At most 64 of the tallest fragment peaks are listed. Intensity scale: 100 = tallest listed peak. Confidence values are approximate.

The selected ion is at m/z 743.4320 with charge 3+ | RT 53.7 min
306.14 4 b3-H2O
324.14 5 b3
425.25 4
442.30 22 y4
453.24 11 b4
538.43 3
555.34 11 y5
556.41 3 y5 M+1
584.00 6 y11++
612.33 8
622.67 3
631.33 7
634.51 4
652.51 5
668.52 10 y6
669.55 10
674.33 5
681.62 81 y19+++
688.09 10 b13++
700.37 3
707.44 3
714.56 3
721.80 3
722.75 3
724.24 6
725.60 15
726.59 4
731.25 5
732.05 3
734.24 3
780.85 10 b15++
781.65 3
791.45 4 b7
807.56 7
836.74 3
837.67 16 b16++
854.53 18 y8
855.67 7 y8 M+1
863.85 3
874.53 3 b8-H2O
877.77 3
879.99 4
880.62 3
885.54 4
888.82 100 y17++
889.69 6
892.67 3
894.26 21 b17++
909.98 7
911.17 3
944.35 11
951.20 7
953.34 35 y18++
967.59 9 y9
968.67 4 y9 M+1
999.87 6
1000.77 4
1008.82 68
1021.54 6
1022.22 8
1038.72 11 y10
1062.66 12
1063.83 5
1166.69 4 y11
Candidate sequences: {"SVHEPLQTGIKAIDALIPIGR": "firm"}
Molecular formula: C100H170N28O29
Backbone bonds with an ion: 11 of 20
Source protein: ATP synthase subunit alpha (atpA, P37808)
Species: Bacillus subtilis
Stretches of unproven order: S1-V2, P5-Q7, T8-I10, D14-A15, P18-R21

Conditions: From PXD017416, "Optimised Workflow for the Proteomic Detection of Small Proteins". The sample is from Bacillus subtilis subsp. subtilis str. 168. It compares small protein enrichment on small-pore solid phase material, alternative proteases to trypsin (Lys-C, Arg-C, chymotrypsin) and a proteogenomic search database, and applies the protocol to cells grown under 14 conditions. Digestion of the proteins employed trypsin. MS2 fragmentation method: CID. Fragment masses are of low resolution, good to about 0.5 m/z.